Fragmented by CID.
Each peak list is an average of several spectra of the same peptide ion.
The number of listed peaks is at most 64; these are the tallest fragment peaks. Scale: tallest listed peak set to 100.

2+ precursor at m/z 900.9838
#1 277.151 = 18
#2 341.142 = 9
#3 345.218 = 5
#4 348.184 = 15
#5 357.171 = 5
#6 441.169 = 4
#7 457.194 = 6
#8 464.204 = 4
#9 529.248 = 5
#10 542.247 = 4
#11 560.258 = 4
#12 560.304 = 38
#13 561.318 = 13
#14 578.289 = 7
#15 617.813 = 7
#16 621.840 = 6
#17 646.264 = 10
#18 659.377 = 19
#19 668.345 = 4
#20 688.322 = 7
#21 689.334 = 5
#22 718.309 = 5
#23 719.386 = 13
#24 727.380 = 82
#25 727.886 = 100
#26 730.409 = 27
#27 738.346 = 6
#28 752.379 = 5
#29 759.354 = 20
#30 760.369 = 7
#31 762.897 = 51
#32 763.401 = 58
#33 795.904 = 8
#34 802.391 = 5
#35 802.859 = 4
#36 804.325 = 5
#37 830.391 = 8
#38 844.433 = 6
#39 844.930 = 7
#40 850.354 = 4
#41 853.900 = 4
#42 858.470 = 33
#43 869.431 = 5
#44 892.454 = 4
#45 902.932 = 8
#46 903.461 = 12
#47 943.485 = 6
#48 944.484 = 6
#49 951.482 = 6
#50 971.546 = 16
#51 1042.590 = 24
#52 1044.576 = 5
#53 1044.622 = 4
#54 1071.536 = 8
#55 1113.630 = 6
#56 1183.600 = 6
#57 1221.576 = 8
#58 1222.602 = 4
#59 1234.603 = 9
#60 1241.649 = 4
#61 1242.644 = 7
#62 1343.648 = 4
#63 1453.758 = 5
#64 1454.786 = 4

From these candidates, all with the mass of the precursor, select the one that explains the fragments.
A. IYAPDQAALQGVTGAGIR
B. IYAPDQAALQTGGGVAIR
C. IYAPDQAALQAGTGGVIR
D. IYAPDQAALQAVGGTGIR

D

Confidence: 99%
Assigned peaks: y15++ isotope at 727.89, y15++ at 727.38, y16++ isotope at 763.40, y16++ at 762.90, y6 at 560.30, y9 at 858.47, y8 at 730.41, y11 at 1042.59, b7 at 759.35, y7 at 659.38, b2 at 277.15, y10 at 971.55, b3 at 348.18, PDQ internal at 341.14, b10 at 1071.54, b8 at 830.39, y17++ isotope at 844.93, b6 at 688.32, b7 isotope at 760.37, y12 at 1113.63, y17++ at 844.43, b9 isotope at 944.48, b9 at 943.49, y3 at 345.22, a8 at 802.39, y15 at 1453.76, b6 isotope at 689.33, b5-H2O at 542.25, precursor-NH3++ at 892.45, b12 at 1241.65, b5 at 560.26